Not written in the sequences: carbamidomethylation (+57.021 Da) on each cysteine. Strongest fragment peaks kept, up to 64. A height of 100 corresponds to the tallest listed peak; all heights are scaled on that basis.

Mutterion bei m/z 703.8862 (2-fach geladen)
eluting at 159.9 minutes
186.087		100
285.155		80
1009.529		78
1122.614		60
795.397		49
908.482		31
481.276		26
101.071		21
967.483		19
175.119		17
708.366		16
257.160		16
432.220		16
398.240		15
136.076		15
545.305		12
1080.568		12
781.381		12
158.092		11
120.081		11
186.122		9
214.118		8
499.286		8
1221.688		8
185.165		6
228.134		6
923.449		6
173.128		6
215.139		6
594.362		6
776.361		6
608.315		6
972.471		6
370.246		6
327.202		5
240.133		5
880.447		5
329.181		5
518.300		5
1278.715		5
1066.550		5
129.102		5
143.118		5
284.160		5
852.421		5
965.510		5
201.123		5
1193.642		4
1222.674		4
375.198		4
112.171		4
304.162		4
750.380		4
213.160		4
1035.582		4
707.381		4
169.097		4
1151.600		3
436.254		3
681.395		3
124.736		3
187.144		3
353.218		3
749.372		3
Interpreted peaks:
y1 +R: 175.119
y2 +E: 304.162
y6: 781.381
y7 +V: 880.447
y8 +S: 967.483
y9 +I: 1080.568
y10 +I: 1193.642
b2 +NV: 214.118
b3 +I: 327.202
y1-NH3: 158.092
y7-NH3(2+): 432.220
a2: 186.122
immonium Y: 136.076
Best candidate: NVIISVNYLSER
Match probability: 99%
Chemical formula: C62H103N17O20
Monoisotopic mass: 1405.7565 Da
Matched intensity: 17%
Residues the ladder does not order: N1-V2, N7-S10

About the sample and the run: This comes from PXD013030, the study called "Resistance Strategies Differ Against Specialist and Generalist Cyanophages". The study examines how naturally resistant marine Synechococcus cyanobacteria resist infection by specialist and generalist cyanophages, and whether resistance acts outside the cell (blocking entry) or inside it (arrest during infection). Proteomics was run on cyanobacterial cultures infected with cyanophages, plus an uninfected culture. Recorded for this sample: organism: Synechococcus; treatment: uninfected. Proteins were cut into peptides with trypsin. MS/MS on Q Exactive, fragmentation by HCD.